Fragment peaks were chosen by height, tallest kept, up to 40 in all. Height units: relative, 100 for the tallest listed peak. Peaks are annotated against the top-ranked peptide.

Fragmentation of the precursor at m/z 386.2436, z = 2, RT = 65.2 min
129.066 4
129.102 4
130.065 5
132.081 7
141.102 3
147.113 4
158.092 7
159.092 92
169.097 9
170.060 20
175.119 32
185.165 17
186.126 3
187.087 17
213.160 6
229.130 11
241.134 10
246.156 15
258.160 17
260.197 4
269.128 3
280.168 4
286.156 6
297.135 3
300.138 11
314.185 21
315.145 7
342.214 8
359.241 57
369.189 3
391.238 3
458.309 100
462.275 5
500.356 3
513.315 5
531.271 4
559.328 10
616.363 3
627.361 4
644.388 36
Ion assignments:
129.102: y1-H2O
147.113: y1
185.165: a2
213.160: b2
260.197: y2
280.168: y5^2
391.238: y3
462.275: y4
559.328: y5
ID: VLPAMLK
Chance of being right: 0.90
Other contenders: none
Modified residues: none; Explained intensity: 10%; Backbone bonds with an ion: 5 of 6; Source protein: Uncharacterized protein Rv2305 (Rv2305, P9WLD1); Species: Mycobacterium tuberculosis; Measured neutral mass: 770.473 Da
Probable second peptide in the scan: GAWVLAR (2+), giving b2 129.066, y1 175.119, y2 246.156, b3 315.145, y3 359.241, y4 458.309, y5 644.388

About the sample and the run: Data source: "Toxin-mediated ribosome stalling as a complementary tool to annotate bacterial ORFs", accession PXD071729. The analysed material came from Mycobacterium tuberculosis H37Rv. Enzyme used for proteolysis: trypsin. Spectra were acquired on Orbitrap Eclipse.